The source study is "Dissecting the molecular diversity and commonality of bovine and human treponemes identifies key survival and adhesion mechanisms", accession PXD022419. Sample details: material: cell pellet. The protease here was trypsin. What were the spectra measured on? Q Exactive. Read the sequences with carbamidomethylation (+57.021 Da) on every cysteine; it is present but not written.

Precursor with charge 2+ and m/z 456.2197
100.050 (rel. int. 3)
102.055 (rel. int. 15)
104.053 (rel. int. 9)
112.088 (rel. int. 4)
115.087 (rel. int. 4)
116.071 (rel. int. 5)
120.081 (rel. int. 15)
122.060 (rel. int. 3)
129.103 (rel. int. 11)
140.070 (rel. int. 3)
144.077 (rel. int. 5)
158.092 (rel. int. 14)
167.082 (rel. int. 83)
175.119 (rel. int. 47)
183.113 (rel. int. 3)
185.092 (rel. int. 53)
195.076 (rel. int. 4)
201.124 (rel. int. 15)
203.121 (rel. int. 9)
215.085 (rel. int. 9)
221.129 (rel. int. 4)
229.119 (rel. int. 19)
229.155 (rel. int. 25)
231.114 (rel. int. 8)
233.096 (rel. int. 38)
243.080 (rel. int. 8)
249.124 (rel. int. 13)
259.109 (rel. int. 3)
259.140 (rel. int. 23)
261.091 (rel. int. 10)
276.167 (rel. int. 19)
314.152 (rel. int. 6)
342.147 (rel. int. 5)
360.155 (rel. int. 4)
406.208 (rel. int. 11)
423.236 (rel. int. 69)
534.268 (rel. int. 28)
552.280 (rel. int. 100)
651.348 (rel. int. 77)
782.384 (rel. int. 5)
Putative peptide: EMVEFTR - secure
Mods: none | Elemental formula: C39H62N10O13S | Precursor error: +3.3 ppm | Backbone bonds with an ion: 6 of 6 | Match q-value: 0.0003
Peak labels:
y1: 175.119
y2: 276.167
y3: 423.236
y4: 552.280
y5: 651.348
y6: 782.384
b2: 261.091
b3: 360.155
y1-NH3: 158.092
y2-NH3: 259.140
y3-NH3: 406.208
y4-H2O: 534.268
b2-H2O: 243.080
b3-H2O: 342.147
a1: 102.055
a2: 233.096
internal VE-CO: 201.124
internal FT-CO: 221.129
internal VE: 229.119
internal FT-H2O: 231.114
internal FT: 249.124
imm. M: 104.053
imm. R-NH3: 112.088
imm. F: 120.081